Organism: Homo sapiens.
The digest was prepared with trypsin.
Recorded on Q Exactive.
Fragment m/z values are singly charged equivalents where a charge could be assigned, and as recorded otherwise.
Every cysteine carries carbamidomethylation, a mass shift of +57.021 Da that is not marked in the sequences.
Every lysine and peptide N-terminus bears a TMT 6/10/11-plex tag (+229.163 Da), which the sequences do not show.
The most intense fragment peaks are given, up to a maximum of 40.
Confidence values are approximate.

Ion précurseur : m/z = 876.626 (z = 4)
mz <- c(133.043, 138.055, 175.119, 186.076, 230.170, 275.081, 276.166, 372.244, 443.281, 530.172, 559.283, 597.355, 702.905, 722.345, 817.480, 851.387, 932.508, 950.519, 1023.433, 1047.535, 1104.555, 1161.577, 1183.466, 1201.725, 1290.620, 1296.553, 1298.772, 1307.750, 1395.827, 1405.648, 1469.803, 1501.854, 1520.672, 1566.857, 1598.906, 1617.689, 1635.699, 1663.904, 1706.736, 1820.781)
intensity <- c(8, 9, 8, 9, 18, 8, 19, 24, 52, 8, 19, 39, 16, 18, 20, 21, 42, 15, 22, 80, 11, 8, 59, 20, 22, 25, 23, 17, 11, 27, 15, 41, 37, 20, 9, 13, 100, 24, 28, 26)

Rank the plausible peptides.
DKDDDGGEDDDANCNLICGDEYGPETR
Confidence: 0.98

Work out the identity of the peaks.
mz,ion
175.119,y1
276.166,y2
559.283,y5
722.345,y6
851.387,y7
1023.433,y9
1183.466,y10
1296.553,y11
817.480,b3
932.508,b4
1047.535,b5
1104.555,b6
1161.577,b7
1290.620,b8
1405.648,b9
1520.672,b10
1635.699,b11
1706.736,b12
1820.781,b13
1617.689,b11-18
275.081,int. NC
133.043,imm C(cam)
230.170,whole tag

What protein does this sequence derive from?
ATP-dependent RNA helicase A (DHX9, Q08211), residues 595 to 621.

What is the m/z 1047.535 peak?
m/z 1047.535 corresponds to b5, i.e. the first 5 residues (DKDDD), charge 1+.